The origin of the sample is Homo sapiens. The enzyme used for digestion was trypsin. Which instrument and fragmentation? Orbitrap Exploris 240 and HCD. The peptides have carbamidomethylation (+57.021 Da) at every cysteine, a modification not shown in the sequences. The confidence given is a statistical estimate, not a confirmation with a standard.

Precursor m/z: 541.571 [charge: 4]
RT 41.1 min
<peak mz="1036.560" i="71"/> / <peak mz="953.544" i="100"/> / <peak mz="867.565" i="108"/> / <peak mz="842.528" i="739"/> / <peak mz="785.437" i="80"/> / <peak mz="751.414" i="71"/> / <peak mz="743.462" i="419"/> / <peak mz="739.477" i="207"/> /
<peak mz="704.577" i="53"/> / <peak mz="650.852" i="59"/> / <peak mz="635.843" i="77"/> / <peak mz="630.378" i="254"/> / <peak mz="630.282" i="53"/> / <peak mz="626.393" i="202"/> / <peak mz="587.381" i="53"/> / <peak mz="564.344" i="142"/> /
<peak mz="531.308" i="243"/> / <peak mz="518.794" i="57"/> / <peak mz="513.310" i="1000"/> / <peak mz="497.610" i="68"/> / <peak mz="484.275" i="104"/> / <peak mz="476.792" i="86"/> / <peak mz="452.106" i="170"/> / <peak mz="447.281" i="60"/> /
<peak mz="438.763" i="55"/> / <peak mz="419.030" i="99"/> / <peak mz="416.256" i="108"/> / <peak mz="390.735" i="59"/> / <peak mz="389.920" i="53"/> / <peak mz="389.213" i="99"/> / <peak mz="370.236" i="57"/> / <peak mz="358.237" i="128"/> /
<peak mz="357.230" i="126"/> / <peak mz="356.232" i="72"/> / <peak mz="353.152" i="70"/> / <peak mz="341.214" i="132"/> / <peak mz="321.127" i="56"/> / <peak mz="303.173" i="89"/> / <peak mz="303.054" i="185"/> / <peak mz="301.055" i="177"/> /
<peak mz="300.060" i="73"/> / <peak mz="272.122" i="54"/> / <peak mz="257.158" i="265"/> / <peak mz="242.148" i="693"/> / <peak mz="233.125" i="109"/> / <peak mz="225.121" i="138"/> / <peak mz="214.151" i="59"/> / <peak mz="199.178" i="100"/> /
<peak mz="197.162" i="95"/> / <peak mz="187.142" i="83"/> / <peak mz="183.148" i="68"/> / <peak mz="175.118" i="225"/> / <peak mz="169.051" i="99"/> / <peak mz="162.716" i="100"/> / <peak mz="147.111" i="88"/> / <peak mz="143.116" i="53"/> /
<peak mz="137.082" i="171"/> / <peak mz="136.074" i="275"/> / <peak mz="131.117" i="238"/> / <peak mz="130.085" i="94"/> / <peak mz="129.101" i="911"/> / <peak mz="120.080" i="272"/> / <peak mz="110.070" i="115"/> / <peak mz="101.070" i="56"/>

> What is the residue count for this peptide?
The peptide has 17 residues.

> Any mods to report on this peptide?
Nope.

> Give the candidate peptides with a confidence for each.
KLQKFYIDPYKLLPLQR [99%]

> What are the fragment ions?
imm(Q)	101.070
imm(F)	120.080
imm(Y)	136.074
y1	175.118
y4++	257.158
y2	303.173
b3	370.236
int. PYK	389.213
y3	416.256
y4	513.310
b8++	518.794
y9++	564.344
y5	626.393
y6	739.477
y12-NH3++	751.414
y7	867.565
b8	1036.560